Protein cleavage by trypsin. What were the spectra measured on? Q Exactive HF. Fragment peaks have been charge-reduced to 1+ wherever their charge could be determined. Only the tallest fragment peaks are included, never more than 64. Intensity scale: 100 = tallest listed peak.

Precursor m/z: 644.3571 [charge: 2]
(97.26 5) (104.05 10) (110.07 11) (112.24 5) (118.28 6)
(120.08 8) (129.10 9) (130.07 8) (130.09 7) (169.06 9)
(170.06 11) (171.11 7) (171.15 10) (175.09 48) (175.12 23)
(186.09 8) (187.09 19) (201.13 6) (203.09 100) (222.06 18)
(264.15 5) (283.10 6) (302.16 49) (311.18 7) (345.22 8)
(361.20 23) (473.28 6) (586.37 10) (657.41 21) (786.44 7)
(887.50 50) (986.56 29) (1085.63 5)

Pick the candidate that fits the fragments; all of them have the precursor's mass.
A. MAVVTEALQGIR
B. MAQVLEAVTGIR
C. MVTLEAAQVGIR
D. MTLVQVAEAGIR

Candidate A.

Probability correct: 99%
Peaks accounted for: 104.05 -> imm(M) | 171.11 -> int AV | 175.09 -> a2 | 175.12 -> y1 | 186.09 -> int QG | 201.13 -> int VT | 203.09 -> b2 | 302.16 -> b3 | 345.22 -> y3 | 473.28 -> y4 | 586.37 -> y5 | 657.41 -> y6 | 786.44 -> y7 | 887.50 -> y8 | 986.56 -> y9 | 1085.63 -> y10